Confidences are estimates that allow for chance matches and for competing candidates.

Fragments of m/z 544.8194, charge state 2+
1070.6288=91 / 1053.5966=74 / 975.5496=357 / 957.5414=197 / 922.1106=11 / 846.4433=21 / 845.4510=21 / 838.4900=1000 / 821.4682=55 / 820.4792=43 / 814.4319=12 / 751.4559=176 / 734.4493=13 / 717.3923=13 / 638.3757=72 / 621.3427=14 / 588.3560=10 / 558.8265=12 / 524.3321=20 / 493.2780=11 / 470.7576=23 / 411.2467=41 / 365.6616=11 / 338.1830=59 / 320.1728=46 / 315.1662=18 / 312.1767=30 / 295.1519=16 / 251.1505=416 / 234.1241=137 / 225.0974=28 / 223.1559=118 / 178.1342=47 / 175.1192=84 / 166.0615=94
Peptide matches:
1. LHSLNIVHR (very strong, 99%)
Modified residues: none
Elemental formula: C48H81N17O12
Calculated mass: 1087.6251 Da
Precursor mass error: -0.7 ppm
Intensity explained: 82%
Backbone bonds with an ion: 8 of 8
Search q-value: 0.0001
Neutral mass: 1087.624 Da
Cleavage: one end was not made by the enzyme
Annotated peaks:
838.49 → y7
251.15 → b2
975.55 → y8
957.54 → y8-H2O
751.46 → y6
223.16 → a2
175.12 → y1
638.38 → y5
338.18 → b3
821.47 → y7-NH3
320.17 → b3-H2O
820.48 → y7-H2O
411.25 → y3
312.18 → y2
225.10 → internal HS
524.33 → y4
315.17 → internal SLN
295.15 → y2-NH3
621.34 → y5-NH3

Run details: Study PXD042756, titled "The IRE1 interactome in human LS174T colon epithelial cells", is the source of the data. The sample originates from Homo sapiens. Sample details: strain: LS174T; material: colon epithelial cell line. Digested with trypsin. Instrument: Q Exactive. Where isotope peaks gave a fragment's charge, it was converted to its singly charged m/z.